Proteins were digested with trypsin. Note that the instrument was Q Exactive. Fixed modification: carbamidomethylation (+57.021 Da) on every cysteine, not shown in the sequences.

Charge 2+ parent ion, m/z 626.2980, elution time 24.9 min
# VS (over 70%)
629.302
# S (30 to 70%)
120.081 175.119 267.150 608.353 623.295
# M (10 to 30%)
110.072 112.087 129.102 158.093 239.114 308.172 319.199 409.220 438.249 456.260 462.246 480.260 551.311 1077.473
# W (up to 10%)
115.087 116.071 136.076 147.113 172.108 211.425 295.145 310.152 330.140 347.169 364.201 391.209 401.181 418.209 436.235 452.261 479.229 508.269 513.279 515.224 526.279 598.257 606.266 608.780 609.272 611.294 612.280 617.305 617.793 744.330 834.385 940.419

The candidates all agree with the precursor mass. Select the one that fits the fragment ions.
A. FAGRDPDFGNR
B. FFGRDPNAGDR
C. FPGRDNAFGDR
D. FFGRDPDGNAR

B, sequence FFGRDPNAGDR. Matched b and y fragment ions: 2 for A, 11 for B, 3 for C and 8 for D.

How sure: 99%
Labelled peaks:
y6	629.302
b5	623.295
y1	175.119
immonium F	120.081
a2	267.150
b10	1077.473
y1-NH3	158.093
immonium R-NH3	112.087
y9-NH3	940.419
b4	508.269
y7	744.330
b5-NH3	606.266
b2	295.145
y4	418.209
b7	834.385
y6-H2O	611.294
y6-NH3	612.280
y3-NH3	330.140
y9²⁺	479.229
y5-NH3	515.224
y3	347.169
y4-NH3	401.181